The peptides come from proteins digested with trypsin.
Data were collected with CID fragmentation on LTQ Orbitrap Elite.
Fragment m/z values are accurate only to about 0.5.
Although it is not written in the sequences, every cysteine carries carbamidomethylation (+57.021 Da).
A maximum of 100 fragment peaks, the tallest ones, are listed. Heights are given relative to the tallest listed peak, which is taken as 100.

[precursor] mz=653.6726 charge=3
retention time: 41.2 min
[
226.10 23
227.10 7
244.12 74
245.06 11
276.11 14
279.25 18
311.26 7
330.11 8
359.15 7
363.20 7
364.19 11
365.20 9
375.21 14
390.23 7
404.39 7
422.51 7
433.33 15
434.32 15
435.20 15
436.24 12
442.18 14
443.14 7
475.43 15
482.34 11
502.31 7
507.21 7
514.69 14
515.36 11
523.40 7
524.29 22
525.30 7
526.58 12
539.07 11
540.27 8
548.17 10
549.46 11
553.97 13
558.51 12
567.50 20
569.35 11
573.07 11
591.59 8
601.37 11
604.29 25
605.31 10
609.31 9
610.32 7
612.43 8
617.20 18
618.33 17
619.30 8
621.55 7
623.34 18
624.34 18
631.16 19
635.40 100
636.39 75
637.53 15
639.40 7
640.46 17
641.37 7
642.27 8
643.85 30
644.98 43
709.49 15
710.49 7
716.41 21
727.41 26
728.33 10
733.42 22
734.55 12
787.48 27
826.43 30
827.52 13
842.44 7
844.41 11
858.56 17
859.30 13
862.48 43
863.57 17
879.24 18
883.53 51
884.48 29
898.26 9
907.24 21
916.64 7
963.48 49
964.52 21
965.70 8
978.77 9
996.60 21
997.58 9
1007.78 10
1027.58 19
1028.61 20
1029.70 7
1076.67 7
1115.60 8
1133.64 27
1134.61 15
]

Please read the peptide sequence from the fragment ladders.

The 3+ precursor at m/z 653.6726 corresponds to a neutral mass of 1957.996 Da.

y-ion ladder, read starting at the C-terminus, from H2O plus a proton (19.018):
y2 276.11: +257.09 = a gap that could be A + W, or C(+57.02) + P, or E + K/Q, or R + T
y3 404.39: +128.28 = K/Q
y4 475.43: +71.04 = A
y5 604.29: +128.86 = E
y6 733.42: +129.13 = E
y7 862.48: +129.06 = E
y8 963.48: +101.00 = T
y9 1076.67: +113.19 = L/I
y10 1133.64: +56.97 = G
The whole peptide (MH+) lies 825.36 above the last y ion, matching residues left unassigned

b ladder from the N-terminus, baseline proton = 1.007:
b2 244.12: +243.11 = a gap that could be D + K/Q, or E + N, or G + W, or R + S
b? 569.35: +325.23 = residues left unassigned
b? 640.46: +71.11 = A
b? 727.41: +86.95 = S
b? 826.43: +99.02 = V
b? 883.53: +57.10 = G
b? 996.60: +113.07 = L/I

Result: <gap 243.11><gap 325.23>ASVGLTEEEA(K/Q)<gap 257.09>, incomplete where a mass is shown. Read L as L or I.

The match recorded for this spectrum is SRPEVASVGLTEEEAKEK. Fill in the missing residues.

243.11: SR, 243.133 by calculation
325.23: PEV, 325.164 by calculation
257.09: EK, 257.138 by calculation
The peptide's calculated mass is 1957.996 Da.

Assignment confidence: 99%
Matched peaks:
y2+	276.11
y3+	404.39
y4+	475.43
y5+	604.29
y6+	733.42
y7+	862.48
y8+	963.48
y9+	1076.67
y9++	539.07
y10+	1133.64
y10++	567.50
y16++	858.56
b2+	244.12
b5+	569.35
b6+	640.46
b7+	727.41
b7++	364.19
b8+	826.43
b9+	883.53
b10+	996.60
b11++	549.46
b16++	842.44
b17++	907.24
y6-NH3+	716.41
y7-H2O+	844.41
y10-H2O+	1115.60
b6-NH3+	623.34
a6+	612.43
b9++ or a4+	442.18
y5+ isotope	605.31
b6+ isotope	641.37
b7+ isotope	728.33
y6+ isotope	734.55
b8+ isotope	827.52
y7+ isotope	863.57
b9+ isotope	884.48
y8+ isotope	964.52
b10+ isotope	997.58
y10+ isotope	1134.61